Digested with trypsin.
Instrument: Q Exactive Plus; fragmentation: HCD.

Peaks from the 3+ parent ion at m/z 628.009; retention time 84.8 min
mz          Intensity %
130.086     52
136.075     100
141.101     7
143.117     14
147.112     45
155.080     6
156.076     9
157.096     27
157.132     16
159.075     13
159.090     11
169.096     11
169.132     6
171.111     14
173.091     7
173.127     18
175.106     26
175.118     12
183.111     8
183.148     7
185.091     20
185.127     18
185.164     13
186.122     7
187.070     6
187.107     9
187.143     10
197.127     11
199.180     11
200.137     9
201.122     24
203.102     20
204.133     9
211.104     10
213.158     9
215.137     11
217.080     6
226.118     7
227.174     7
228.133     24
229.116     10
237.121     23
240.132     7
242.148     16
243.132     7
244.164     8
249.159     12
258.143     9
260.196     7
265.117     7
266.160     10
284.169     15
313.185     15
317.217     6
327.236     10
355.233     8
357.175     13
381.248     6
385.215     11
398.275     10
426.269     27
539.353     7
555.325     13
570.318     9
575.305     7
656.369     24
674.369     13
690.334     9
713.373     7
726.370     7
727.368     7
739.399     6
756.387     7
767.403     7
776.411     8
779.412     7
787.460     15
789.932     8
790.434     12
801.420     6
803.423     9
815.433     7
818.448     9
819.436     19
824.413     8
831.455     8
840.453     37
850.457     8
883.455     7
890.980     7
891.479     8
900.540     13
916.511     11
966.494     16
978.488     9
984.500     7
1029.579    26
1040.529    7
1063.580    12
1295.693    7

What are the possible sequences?
TTTTERILFYTGLTHK - secure, 99%

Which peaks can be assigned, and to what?
136.08 [imm Y], 130.09 [y1-NH3], 147.11 [y1], 840.45 [y14++], 175.11 [a2], 656.37 [y6], 185.09 [b2-H2O], 203.10 [b2], 819.44 [y7], 966.49 [y8], 284.17 [y2], 555.33 [y5], 790.43 [y13++ 13C], 1063.58 [b9], 385.22 [y3], 916.51 [b8], 266.16 [y2-H2O], 803.42 [b7], 690.33 [b6], 789.93 [y13++], 831.46 [y14-H2O++], 891.48 [y15++ 13C], 890.98 [y15++], 801.42 [y7-H2O], 739.40 [y12++]

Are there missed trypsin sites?
1 in total, after R6.

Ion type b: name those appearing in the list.
b2, b6, b7, b8 and b9.

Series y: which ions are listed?
y1, y2, y3, y5, y6, y7, y8, y12, y13, y14 and y15.